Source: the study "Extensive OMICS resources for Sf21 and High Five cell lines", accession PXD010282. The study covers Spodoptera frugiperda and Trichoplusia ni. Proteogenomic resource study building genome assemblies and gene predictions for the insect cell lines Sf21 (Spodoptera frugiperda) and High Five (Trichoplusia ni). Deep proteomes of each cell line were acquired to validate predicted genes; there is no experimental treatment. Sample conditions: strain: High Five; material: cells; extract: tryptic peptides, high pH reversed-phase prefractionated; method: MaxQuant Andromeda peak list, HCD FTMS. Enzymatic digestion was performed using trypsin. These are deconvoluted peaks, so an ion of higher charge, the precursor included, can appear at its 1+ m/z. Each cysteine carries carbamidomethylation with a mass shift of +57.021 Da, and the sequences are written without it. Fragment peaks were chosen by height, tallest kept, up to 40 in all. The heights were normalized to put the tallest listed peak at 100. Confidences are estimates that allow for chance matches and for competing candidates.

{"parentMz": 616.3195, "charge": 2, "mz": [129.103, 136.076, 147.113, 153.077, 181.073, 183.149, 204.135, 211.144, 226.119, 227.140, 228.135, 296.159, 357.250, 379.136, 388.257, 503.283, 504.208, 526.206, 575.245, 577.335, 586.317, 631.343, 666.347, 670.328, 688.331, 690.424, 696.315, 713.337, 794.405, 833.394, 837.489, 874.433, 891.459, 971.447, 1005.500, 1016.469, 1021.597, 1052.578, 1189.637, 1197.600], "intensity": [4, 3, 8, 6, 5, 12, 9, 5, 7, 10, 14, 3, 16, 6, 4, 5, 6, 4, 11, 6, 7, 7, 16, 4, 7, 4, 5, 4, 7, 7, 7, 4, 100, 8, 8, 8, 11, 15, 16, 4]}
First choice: (+42.01)-ALNPQYDAIGK
ID confidence: 99%
Mods: acetylation on the N-terminus
Formula: C55H86N14O18
Monoisotopic mass: 1230.6245 Da
Mass error: -0.0 ppm
Backbone bonds with an ion: 8 of 10
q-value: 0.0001
Observed mass: 1230.624 Da
Residues whose order the peaks leave open: A1-L2, A8-I9
Peak annotations:
y8	891.46
y6	666.35
int(LN)	228.14
int(PQYDA)	575.25
b2	227.14
y2	204.14
y1	147.11
y9	1005.50
y7	794.41
int(PQ)	226.12
int(PQYDAI)	688.33
int(PQYD)	504.21
y5	503.28
y4	388.26
y8-NH3	874.43
y1-H2O	129.10
Y immonium	136.08